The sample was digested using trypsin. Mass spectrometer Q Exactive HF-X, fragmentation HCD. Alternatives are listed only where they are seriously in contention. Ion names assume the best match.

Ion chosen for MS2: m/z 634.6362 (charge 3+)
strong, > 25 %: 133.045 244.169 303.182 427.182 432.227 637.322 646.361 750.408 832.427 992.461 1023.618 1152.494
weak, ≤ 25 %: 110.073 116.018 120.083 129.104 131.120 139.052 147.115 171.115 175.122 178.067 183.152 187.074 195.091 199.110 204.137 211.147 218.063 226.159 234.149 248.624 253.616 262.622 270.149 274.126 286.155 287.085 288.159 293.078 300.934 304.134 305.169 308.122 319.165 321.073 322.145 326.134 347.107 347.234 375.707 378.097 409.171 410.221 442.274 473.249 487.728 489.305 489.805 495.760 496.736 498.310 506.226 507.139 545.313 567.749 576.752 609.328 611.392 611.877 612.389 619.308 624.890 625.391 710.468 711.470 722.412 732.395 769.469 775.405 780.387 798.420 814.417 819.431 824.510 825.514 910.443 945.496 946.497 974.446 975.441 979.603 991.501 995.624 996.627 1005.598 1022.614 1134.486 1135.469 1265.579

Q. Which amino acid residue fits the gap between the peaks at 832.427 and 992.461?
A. For a gap of 160.034, the match is cysteine (C) with carbamidomethylation, with residue mass 160.031.

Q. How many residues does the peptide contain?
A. Length: 16 residues.

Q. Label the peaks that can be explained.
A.
* 637.322 = b6
* 832.427 = y7
* 133.045 = imm C(cam)
* 992.461 = y8
* 750.408 = b7
* 646.361 = y5
* 1152.494 = y9
* 427.182 = b4
* 303.182 = y2
* 432.227 = y3
* 545.313 = y4
* 409.171 = b4-H2O
* 262.622 = b5++
* 609.328 = a6
* 175.122 = y1
* 775.405 = y6
* 375.707 = b7++
* 321.073 = int C[Carbamidomethyl]C[Carbamidomethyl]
* 576.752 = y9++
* 910.443 = b8
* 722.412 = a7
* 274.126 = int IC[Carbamidomethyl]
* 619.308 = b6-H2O
* 326.134 = b3
* 496.736 = y8++
* 1265.579 = y10
* 732.395 = b7-H2O
* 319.165 = b6++
* 347.107 = int C[Carbamidomethyl]GE
* 195.091 = b2
* 183.152 = int PI-CO
* 253.616 = b5-H2O++
* 507.139 = int C[Carbamidomethyl]C[Carbamidomethyl]GE
* 814.417 = y7-H2O
* 171.115 = int TP-CO
* 975.441 = y8-NH3
* 974.446 = y8-H2O
* 110.073 = imm H
* 567.749 = y9-H2O++
* 286.155 = y2-NH3
* 378.097 = int C[Carbamidomethyl]C[Carbamidomethyl]G
* 1134.486 = y9-H2O
* 218.063 = int C[Carbamidomethyl]G
* 1135.469 = y9-NH3
* 211.147 = int PI
* 506.226 = b5-H2O
* 199.110 = int TP
* 187.074 = int GE
* 487.728 = y8-H2O++
* 293.078 = int C[Carbamidomethyl]C[Carbamidomethyl]-CO
* 308.122 = b3-H2O

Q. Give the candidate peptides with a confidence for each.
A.
1) HGMTPIIC[Carbamidomethyl]C[Carbamidomethyl]GETLEQR: almost certain

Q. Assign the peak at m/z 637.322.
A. m/z 637.322 is b6: the first 6 residues (HGMTPI), charge 1+.

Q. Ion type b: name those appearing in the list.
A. b2, b3, b4, b5, b6, b7 and b8.

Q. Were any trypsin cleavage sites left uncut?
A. No.

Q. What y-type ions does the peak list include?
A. y1, y2, y3, y4, y5, y6, y7, y8, y9 and y10.